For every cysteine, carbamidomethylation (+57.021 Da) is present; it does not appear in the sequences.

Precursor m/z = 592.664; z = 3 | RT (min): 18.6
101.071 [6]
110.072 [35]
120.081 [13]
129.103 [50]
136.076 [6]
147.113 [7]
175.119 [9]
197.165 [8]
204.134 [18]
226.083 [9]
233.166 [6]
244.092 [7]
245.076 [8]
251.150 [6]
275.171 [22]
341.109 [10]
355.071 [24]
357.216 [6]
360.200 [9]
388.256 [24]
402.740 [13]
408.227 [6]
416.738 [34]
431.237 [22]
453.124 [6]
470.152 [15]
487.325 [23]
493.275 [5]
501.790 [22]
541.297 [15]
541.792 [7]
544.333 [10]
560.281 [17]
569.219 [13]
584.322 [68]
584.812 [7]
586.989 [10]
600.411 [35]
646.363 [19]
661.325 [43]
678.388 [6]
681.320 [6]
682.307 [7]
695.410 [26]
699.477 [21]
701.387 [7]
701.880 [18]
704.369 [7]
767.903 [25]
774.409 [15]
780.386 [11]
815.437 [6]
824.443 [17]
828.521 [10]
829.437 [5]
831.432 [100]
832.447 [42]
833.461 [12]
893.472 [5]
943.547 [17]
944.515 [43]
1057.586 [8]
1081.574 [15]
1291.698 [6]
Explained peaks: {"y9+": 831.432, "y7+": 661.325, "y10+": 944.515, "imm. H": 110.072, "b7++": 416.738, "b6+": 695.410, "y15++": 767.903, "y5+": 431.237, "b9++": 501.790, "y13++": 646.363, "y14-NH3++": 701.880, "y6+": 560.281, "y16++": 824.443, "y11++": 541.297, "y11+": 1081.574, "y8+": 774.409, "prec-NH3+++": 586.989, "y4+": 360.200, "y1+": 175.119, "y14-H2O++": 701.387, "internal DQ": 244.092, "imm. Q": 101.071, "b7-NH3+": 815.437, "internal LH": 251.150, "b6-NH3+": 678.388, "b3+": 357.216, "y13+": 1291.698, "b7-NH3++": 408.227, "b9-NH3++": 493.275}
Match: KIDQPLHLGITEAGGAR (confidence 0.99)
Formula: C77H130N24O24
Calculated monoisotopic mass: 1774.9690 Da
Intensity explained: 50%
Bond coverage: 13 of 16
Species: Vibrio cholerae
Precursor neutral mass: 1774.970 Da
Residues the ladder does not order: P5-L6, G14-A16
Another precursor seems to contribute: QNDEVIVLAGK [z=2] - y1+ 147.113, y2+ 204.134, y3+ 275.171, y4+ 388.256, y5+ 487.325, y6+ 600.411, y7+ 699.477, y8+ 828.521, y9+ 943.547, y10+ 1057.586

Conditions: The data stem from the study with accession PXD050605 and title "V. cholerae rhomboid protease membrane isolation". The analysed material came from Vibrio cholerae O1 biovar El Tor str. N16961. Sample details: strain: N16961; material: membrane fraction; fraction: gel band 10. For digestion, trypsin was used. The mass spectrometer was Orbitrap Fusion Lumos.